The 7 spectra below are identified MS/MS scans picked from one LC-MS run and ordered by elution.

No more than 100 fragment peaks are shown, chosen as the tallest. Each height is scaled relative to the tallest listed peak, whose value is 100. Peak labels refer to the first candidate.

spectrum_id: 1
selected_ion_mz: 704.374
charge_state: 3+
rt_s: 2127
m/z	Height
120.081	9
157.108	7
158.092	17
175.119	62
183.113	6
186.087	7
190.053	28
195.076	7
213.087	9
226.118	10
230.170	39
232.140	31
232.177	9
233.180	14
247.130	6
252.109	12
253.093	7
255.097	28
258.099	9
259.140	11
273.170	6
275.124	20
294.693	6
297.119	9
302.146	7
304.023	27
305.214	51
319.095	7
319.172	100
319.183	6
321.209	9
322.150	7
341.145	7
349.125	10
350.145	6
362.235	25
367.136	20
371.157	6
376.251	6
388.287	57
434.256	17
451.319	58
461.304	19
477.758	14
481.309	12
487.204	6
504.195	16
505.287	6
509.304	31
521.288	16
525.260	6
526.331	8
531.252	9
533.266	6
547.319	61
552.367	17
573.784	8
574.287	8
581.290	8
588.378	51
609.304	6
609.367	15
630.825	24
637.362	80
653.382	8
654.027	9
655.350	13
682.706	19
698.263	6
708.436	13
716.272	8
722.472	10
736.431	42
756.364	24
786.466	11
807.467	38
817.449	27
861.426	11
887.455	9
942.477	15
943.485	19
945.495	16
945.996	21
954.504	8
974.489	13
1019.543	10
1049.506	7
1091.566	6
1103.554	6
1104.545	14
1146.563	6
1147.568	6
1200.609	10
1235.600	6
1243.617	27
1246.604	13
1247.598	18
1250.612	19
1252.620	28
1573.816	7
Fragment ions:
451.319,y1
588.378,y2
294.693,y2^2+
817.449,y4
954.504,y5
477.758,y5^2+
1091.566,y6
362.235,b1
509.304,b2
637.362,b3
736.431,b4
807.467,b5
1019.543,b7
481.309,a2
609.367,a3
708.436,a4
350.145,PDH internal
367.136,HND internal
487.204,PDHH internal
504.195,DHHN internal
716.272,PDHHND internal
120.081,F immonium
305.214,intact tag
Candidate: (tmtpro)-GFQVAPDHHNDHK(tmtpro) picked at isotope +1 - 99%
Calculated monoisotopic mass: 2109.1001 Da
Organism: Rattus norvegicus

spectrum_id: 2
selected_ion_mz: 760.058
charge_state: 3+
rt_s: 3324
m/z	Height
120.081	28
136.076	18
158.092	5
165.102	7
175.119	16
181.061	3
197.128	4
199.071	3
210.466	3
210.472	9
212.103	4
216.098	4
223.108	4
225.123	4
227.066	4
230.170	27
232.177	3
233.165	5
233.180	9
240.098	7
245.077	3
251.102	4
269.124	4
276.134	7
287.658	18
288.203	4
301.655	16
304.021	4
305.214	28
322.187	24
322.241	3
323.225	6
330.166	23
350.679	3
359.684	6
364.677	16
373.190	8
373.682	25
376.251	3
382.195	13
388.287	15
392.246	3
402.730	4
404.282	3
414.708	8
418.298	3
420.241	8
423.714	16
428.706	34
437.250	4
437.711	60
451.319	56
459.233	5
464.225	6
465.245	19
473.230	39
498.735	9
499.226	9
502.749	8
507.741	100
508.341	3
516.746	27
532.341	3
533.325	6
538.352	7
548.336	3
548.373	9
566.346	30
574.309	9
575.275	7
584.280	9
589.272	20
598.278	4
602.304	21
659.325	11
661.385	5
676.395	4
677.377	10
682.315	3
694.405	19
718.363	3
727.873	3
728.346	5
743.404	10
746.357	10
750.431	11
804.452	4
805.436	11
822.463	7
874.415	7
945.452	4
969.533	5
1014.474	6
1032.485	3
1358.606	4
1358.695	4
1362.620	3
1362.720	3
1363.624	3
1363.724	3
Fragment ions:
451.319,y1
566.346,y2
694.405,y3
822.463,y4
969.533,y5
465.245,b1
602.304,b2
301.655,b2^2+
659.325,b3
330.166,b3^2+
746.357,b4
373.682,b4^2+
874.415,b5
437.711,b5^2+
945.452,b6
473.230,b6^2+
1032.485,b7
516.746,b7^2+
598.278,b8^2+
548.336,y2-H2O
676.395,y3-H2O
677.377,y3-NH3
804.452,y4-H2O
805.436,y4-NH3
402.730,y4-H2O^2+
364.677,b4-H2O^2+
428.706,b5-H2O^2+
464.225,b6-H2O^2+
1014.474,b7-H2O
507.741,b7-H2O^2+
589.272,b8-H2O^2+
437.250,a1
574.309,a2
718.363,a4
216.098,SQ internal
223.108,SY-CO internal
251.102,SY internal
276.134,FQ internal
120.081,F immonium
136.076,Y immonium
305.214,intact tag
Candidate: (tmtpro)-C(cam)HGSQASYLFQQDK(tmtpro) picked at isotope +1 - 99%
Calculated monoisotopic mass: 2276.1505 Da
Organism: Rattus norvegicus

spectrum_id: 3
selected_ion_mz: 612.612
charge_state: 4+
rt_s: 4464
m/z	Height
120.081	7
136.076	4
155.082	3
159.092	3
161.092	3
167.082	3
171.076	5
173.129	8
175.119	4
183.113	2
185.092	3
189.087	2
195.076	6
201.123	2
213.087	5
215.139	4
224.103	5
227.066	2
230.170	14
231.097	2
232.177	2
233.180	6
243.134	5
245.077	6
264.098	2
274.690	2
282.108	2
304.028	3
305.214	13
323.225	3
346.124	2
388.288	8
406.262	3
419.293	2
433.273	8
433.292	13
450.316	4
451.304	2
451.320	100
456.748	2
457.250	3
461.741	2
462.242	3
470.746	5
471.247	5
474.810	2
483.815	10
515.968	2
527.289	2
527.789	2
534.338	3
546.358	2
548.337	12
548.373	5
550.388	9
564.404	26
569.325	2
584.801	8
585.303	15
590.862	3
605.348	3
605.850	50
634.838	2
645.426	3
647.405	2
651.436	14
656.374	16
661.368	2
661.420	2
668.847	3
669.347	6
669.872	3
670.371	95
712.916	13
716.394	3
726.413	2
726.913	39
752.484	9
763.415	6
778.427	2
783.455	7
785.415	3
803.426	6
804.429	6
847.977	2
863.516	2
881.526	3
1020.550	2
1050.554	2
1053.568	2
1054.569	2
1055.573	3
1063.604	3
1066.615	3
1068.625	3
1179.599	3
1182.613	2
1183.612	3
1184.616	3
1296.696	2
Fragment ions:
451.320,y1
564.404,y2
651.436,y3
752.484,y4
881.526,y5
433.273,b1
433.292,b2^2+
483.815,b3^2+
548.337,b4^2+
605.850,b5^2+
670.371,b6^2+
726.913,b7^2+
783.455,b8^2+
847.977,b9^2+
863.516,y5-H2O
474.810,b3-H2O^2+
661.368,b6-H2O^2+
161.092,TS-CO internal
171.076,TS-H2O internal
173.129,SL-CO internal
183.113,SL-H2O internal
189.087,TS internal
201.123,SL internal
213.087,TE-H2O internal
215.139,EL-CO internal
227.066,ED-H2O internal
231.097,TE internal
243.134,EL internal
245.077,ED internal
346.124,TED internal
471.247,DELL internal
778.427,K(tmtpro)TED internal
305.214,intact tag
Candidate: (tmtpro)-QK(tmtpro)TEDELLETSLK(tmtpro) picked at isotope +1 - 99%
Calculated monoisotopic mass: 2445.4148 Da

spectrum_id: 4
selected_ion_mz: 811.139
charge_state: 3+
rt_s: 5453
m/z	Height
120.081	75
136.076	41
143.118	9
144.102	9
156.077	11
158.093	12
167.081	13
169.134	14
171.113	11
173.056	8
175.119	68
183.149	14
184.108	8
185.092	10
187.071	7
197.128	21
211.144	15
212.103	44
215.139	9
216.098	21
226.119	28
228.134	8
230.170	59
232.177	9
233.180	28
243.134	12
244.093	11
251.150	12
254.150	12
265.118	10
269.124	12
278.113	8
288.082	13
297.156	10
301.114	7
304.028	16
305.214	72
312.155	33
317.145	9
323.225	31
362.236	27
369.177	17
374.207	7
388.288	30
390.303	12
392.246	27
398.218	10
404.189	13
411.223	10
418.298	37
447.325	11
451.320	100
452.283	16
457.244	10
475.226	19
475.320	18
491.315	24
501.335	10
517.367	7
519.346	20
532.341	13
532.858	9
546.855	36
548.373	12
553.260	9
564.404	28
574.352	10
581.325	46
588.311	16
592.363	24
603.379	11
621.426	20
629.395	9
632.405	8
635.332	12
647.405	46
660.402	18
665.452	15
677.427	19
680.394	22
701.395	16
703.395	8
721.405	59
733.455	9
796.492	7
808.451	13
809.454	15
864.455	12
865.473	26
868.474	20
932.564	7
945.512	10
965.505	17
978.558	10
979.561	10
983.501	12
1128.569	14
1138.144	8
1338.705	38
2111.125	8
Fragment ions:
175.119,y1
404.189,y4
475.226,y5
588.311,y6
701.395,y7
864.455,y8
965.505,y9
1128.569,y10
1338.705,y12
362.236,b1
475.320,b2
532.341,b3
660.402,b4
546.855,b5^2+
733.455,b8^2+
158.093,y1-NH3
447.325,a2
632.405,a4
301.114,AGGD internal
374.207,PLY internal
136.076,Y immonium
305.214,intact tag
Candidate: (tmtpro)-GLGQK(tmtpro)PLYTYLIAGGDR picked at isotope +1 - 99%
Calculated monoisotopic mass: 2429.3928 Da
Organism: Rattus norvegicus

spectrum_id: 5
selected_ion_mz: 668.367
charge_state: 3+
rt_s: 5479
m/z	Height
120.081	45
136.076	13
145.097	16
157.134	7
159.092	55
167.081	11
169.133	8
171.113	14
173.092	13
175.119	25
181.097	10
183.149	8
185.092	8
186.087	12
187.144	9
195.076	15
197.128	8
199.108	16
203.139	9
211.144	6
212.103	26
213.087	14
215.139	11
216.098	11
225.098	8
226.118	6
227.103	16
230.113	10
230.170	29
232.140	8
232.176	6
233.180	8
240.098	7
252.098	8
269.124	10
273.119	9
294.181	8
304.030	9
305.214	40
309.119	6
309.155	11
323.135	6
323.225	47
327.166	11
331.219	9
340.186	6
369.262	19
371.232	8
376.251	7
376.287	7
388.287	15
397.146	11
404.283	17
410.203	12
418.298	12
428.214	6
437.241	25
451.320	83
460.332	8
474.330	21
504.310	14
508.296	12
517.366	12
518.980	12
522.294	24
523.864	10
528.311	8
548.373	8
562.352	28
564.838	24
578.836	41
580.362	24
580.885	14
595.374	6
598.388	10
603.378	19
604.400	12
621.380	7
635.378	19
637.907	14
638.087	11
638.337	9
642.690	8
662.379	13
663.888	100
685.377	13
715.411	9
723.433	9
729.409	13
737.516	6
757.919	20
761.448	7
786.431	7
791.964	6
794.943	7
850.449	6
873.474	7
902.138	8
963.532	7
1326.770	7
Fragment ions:
203.139,y2
376.251,b1
873.474,b5
437.241,b5^2+
522.294,b7^2+
578.836,b8^2+
635.378,b9^2+
1326.770,b10
663.888,b10^2+
729.409,b11^2+
757.919,b12^2+
786.431,b13^2+
305.214,intact tag
Candidate: (tmtpro)-AERPDGLILGMGGQTAL - 99%
Calculated monoisotopic mass: 2002.0842 Da
Organism: Rattus norvegicus
Peptide ends: one end was not made by the enzyme

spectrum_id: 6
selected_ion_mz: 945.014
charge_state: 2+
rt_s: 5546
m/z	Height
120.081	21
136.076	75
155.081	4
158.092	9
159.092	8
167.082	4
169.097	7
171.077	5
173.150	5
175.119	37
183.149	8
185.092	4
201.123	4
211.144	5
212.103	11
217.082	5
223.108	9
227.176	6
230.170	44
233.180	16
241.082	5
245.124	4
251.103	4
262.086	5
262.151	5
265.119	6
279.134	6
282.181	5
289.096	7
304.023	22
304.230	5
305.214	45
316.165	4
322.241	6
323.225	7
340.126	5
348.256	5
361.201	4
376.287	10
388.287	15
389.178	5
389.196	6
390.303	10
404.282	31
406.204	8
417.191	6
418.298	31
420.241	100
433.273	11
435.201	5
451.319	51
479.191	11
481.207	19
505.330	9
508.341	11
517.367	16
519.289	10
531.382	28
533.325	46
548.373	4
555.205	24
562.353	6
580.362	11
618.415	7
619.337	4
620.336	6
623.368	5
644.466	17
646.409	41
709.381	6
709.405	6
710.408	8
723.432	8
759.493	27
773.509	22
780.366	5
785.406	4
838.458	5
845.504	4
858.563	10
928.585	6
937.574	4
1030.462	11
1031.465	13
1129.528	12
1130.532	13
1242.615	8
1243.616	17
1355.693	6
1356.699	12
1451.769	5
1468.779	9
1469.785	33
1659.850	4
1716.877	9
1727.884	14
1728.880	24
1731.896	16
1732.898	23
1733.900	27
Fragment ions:
175.119,y1
262.151,y2
406.204,y4
519.289,y5
620.336,y6
780.366,y7
1030.462,y9
1129.528,y10
1242.615,y11
1355.693,y12
1468.779,y13
420.241,b1
533.325,b2
646.409,b3
759.493,b4
858.563,b5
158.092,y1-NH3
245.124,y2-NH3
389.178,y4-NH3
1451.769,y13-NH3
505.330,a2
618.415,a3
136.076,Y immonium
305.214,intact tag
1031.465,y9 M+1
1130.532,y10 M+1
1243.616,y11 M+1
1356.699,y12 M+1
1469.785,y13 M+1
Candidate: (tmtpro)-DIILVSYC(cam)TLGSSR picked at isotope +1 - 99%
Calculated monoisotopic mass: 1887.0096 Da
Organism: Rattus norvegicus

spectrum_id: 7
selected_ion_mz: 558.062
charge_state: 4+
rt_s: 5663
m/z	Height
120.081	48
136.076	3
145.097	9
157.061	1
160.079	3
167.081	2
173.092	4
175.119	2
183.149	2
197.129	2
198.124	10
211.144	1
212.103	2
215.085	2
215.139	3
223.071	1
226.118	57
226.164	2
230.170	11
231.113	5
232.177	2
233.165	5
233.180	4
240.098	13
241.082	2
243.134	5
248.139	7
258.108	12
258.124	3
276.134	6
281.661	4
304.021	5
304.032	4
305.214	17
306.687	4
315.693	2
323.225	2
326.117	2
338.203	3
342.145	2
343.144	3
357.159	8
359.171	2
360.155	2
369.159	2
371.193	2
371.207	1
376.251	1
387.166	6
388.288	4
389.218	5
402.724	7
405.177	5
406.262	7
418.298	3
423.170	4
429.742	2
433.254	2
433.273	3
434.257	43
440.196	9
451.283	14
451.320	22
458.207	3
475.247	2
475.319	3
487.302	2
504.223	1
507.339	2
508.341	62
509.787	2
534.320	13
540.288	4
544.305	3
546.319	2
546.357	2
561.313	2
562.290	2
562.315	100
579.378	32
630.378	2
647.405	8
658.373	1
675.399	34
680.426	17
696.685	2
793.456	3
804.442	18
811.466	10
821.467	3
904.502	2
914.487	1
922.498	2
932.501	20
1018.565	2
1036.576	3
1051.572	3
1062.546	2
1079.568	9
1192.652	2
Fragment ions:
451.320,y1
226.164,y1^2+
508.341,y2
579.378,y3
680.426,y4
811.466,y5
1036.576,y7
434.257,b1
562.315,b2
675.399,b3
804.442,b4
932.501,b5
1079.568,b6
1192.652,b7
793.456,y5-H2O
922.498,y6-NH3
1018.565,y7-H2O
509.787,y7-H2O^2+
544.305,b2-H2O
658.373,b3-NH3
914.487,b5-H2O
1062.546,b6-NH3
406.262,a1
534.320,a2
647.405,a3
904.502,a5
1051.572,a6
145.097,TA-CO internal
173.092,TA internal
183.149,IP-CO internal
198.124,PQ-CO internal
211.144,IP internal
215.139,IE-CO internal
226.118,PQ internal
240.098,EQ-H2O internal
243.134,IE internal
248.139,QF-CO internal
258.108,EQ internal
276.134,QF internal
357.159,PQM internal
371.193,QIE internal
387.166,EQF-H2O internal
389.218,QFI internal
405.177,EQF internal
458.207,PQMT internal
120.081,F immonium
305.214,intact tag
Candidate: (tmtpro)-EQIEQFIPQMTAGK(tmtpro) picked at isotope +1 - 99%
Calculated monoisotopic mass: 2227.2168 Da
Organism: Rattus norvegicus

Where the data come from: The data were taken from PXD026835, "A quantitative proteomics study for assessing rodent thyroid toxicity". Organism: Rattus norvegicus. Sample conditions: strain: Wistar (RjHan:WI), male; material: liver; fraction: 2. Digested with trypsin. MS/MS on Q Exactive HF, fragmentation by HCD.